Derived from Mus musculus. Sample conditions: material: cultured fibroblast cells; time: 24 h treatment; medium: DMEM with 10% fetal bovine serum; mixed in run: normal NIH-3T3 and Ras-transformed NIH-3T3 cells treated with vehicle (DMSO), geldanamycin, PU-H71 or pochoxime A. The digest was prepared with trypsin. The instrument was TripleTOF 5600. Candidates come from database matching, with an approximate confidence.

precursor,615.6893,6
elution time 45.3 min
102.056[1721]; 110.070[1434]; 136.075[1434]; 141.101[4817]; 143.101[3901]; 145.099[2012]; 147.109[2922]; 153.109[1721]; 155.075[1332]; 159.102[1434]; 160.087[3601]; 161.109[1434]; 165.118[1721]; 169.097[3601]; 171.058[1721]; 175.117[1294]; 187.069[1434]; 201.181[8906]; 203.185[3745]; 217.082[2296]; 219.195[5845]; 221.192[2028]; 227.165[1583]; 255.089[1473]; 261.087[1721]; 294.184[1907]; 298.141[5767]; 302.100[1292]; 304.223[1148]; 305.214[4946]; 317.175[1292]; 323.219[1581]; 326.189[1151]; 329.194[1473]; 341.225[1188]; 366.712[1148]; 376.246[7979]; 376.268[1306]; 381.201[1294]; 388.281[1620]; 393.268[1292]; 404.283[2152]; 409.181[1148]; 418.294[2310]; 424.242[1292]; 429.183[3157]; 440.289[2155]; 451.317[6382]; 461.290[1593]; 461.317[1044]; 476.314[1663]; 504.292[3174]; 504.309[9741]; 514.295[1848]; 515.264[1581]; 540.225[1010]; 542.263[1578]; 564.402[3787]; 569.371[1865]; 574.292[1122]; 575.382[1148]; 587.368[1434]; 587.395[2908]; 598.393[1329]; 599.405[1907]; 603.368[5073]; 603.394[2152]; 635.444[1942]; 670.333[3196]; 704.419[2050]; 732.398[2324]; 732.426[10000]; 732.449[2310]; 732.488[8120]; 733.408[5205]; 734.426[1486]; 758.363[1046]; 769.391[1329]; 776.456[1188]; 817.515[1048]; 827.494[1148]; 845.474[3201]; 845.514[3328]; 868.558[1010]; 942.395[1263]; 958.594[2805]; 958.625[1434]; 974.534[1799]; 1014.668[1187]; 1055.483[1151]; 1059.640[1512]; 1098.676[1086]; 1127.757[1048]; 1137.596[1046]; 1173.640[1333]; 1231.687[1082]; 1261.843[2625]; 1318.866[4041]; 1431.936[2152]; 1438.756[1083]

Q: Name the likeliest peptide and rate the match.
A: [iTRAQ8plex]-AQVEIITDGEEPAEMIQVLGPK[iTRAQ8plex]PALK[iTRAQ8plex] 0.99

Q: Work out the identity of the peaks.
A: 102.06 immonium E; 298.14 int EPA; 302.10 int DGE; 305.21 intact tag; 376.25 b1; 429.18 int PAEM; 440.29 y7^3; 451.32 y1; 476.31 a2; 504.31 b2; 542.26 int PAEMI; 564.40 y2; 575.38 a3; 603.37 b3; 635.44 y3; 732.43 b4; 732.49 y4; 827.49 b5-H2O; 845.51 b5; 958.59 b6; 1059.64 b7; 1231.69 b9; 1261.84 y6; 1318.87 y7; 1431.94 y8

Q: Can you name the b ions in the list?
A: b1, b2, b3, b4, b5, b6, b7 and b9.

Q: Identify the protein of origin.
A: Macrophage-capping protein (Capg, P24452), residues 208 to 233.

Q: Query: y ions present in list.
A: y1, y2, y3, y4, y6, y7 and y8.